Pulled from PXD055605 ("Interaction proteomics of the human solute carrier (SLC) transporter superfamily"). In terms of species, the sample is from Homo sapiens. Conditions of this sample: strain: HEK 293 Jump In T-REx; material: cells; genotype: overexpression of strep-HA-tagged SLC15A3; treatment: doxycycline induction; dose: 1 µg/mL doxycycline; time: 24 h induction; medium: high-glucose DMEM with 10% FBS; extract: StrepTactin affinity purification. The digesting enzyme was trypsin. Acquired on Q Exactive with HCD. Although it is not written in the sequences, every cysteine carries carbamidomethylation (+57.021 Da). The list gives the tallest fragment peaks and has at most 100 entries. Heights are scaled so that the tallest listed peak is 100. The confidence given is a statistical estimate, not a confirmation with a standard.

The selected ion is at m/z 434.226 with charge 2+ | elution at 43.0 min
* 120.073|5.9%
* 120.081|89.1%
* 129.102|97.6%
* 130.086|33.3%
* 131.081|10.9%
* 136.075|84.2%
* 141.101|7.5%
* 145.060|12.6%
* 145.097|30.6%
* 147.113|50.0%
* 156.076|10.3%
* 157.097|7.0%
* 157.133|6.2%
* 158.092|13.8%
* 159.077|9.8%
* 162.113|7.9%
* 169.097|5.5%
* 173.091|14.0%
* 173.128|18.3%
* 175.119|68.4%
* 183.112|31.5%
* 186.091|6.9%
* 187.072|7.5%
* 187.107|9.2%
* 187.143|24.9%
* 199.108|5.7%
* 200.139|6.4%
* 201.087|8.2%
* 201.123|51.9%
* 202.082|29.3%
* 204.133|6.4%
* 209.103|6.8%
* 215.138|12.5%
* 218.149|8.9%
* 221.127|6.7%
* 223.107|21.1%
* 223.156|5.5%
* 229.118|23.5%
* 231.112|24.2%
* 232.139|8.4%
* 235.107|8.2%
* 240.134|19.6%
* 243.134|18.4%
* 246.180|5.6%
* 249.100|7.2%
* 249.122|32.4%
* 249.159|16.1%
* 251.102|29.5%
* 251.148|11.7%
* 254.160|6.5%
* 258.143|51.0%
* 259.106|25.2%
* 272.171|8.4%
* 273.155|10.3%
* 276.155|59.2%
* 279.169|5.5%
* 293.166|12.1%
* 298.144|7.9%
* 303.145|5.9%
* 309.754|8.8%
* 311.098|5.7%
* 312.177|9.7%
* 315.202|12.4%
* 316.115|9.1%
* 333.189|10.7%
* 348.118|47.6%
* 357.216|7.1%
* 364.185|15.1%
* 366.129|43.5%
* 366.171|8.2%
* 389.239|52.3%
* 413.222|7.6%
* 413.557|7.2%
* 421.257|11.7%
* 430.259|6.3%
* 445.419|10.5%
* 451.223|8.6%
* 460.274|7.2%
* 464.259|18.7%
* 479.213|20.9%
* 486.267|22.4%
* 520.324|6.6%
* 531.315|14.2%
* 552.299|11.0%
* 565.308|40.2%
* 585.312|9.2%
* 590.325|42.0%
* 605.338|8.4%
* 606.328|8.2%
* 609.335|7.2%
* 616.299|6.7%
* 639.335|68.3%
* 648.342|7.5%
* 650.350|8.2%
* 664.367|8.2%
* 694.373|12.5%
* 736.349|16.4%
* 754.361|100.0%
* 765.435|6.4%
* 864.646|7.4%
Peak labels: 129.102 is y(1)-H2O, 130.086 is y(1)-NH3, 136.075 is immonium Y, 147.113 is y(1), 201.123 is a(2), 229.118 is b(2), 258.143 is y(2)-H2O, 276.155 is y(2), 348.118 is int DSY-H2O, 364.185 is int SYL, 366.129 is int DSY, 389.239 is y(3), 479.213 is b(4), 552.299 is y(4), 639.335 is y(5), 736.349 is y(6)-H2O, 754.361 is y(6)
Best match: IDSYLEK - confident, 99%
Bonds covered: 6 of 6
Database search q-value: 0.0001
Protein match: Tetratricopeptide repeat protein 27 (TTC27, Q6P3X3)
Order taken from the database: none